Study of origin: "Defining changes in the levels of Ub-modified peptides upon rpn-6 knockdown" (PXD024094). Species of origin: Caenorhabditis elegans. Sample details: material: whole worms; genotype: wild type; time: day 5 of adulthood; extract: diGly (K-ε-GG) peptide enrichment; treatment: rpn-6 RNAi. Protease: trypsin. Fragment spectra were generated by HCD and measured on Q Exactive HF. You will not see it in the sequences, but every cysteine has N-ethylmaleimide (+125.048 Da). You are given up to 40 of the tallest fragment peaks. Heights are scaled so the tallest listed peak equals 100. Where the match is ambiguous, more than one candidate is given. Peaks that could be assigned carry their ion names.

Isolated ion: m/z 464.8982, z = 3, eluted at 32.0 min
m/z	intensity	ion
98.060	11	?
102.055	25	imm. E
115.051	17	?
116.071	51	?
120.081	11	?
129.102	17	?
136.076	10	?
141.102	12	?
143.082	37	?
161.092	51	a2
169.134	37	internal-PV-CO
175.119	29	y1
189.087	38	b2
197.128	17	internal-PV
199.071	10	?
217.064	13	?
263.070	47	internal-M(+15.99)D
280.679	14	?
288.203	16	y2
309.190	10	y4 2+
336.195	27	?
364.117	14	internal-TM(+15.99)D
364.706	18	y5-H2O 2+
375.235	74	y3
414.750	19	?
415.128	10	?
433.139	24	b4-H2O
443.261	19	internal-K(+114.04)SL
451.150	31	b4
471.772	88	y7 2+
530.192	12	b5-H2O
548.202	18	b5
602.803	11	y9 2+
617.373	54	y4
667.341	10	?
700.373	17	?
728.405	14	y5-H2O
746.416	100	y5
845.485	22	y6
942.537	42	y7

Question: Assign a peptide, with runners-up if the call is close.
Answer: STM(+15.99)DPVEK(+114.04)SLR (prob. 99%)

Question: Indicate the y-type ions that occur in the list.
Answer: y1, y2, y3, y4, y5, y6, y7 and y9.

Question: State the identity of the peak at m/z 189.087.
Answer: What appears at m/z 189.087 is b2, namely the first 2 residues (ST), charge 1+.